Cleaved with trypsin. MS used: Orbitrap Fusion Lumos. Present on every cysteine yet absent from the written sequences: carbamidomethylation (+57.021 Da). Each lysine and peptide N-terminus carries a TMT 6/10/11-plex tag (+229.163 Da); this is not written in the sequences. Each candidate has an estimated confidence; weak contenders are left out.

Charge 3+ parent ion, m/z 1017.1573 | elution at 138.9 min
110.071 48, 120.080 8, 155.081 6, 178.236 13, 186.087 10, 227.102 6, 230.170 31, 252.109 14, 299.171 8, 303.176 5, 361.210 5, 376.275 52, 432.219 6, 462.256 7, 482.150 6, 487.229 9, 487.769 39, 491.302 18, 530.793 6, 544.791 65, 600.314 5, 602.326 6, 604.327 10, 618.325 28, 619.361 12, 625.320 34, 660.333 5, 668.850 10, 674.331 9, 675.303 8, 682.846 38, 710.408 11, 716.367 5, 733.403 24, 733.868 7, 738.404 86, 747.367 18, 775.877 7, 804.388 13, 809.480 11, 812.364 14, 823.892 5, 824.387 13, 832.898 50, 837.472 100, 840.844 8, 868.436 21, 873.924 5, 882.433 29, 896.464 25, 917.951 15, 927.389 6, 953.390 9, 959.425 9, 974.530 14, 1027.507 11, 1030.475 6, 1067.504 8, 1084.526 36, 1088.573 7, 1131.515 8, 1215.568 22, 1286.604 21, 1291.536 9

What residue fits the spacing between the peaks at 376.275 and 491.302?
Here the gap is 115.027, a match for aspartate (D) with its residue mass of 115.027.

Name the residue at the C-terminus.
Lysine, i.e. K.

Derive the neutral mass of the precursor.
Neutral mass: 3048.450 Da; formula: (m/z − 1.00728) × 3.

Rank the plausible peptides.
MTYLVHNFEEGGGVAMGMYNQDK (confidence 0.99)

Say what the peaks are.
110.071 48 [imm. H], 120.080 8 [imm. F], 155.081 6 [?], 178.236 13 [?], 186.087 10 [?], 227.102 6 [?], 230.170 31 [tag ion], 252.109 14 [int(HN)], 299.171 8 [?], 303.176 5 [?], 361.210 5 [b1], 376.275 52 [y1], 432.219 6 [?], 462.256 7 [b2], 482.150 6 [?], 487.229 9 [?], 487.769 39 [b6²⁺], 491.302 18 [y2], 530.793 6 [?], 544.791 65 [b7²⁺], 600.314 5 [?], 602.326 6 [?], 604.327 10 [?], 618.325 28 [b8²⁺], 619.361 12 [y3], 625.320 34 [b3], 660.333 5 [?], 668.850 10 [?], 674.331 9 [b9-NH3²⁺], 675.303 8 [?], 682.846 38 [b9²⁺], 710.408 11 [a4], 716.367 5 [?], 733.403 24 [y4], 733.868 7 [?], 738.404 86 [b4], 747.367 18 [b10²⁺], 775.877 7 [b11²⁺], 804.388 13 [b12²⁺], 809.480 11 [a5], 812.364 14 [?], 823.892 5 [b13-H2O²⁺], 824.387 13 [b13-NH3²⁺], 832.898 50 [b13²⁺], 837.472 100 [b5], 840.844 8 [?], 868.436 21 [?], 873.924 5 [b14-NH3²⁺], 882.433 29 [b14²⁺], 896.464 25 [y5], 917.951 15 [b15²⁺], 927.389 6 [?], 953.390 9 [?], 959.425 9 [?], 974.530 14 [b6], 1027.507 11 [y6], 1030.475 6 [?], 1067.504 8 [y7-NH3], 1084.526 36 [y7], 1088.573 7 [b7], 1131.515 8 [?], 1215.568 22 [y8], 1286.604 21 [y9], 1291.536 9 [?]

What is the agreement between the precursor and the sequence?
The calculated value is m/z 1017.1589, and the resulting error is -1.6 ppm.

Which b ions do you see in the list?
b1, b2, b3, b4, b5, b6, b7, b8, b9, b10, b11, b12, b13, b14 and b15.

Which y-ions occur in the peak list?
y1, y2, y3, y4, y5, y6, y7, y8 and y9.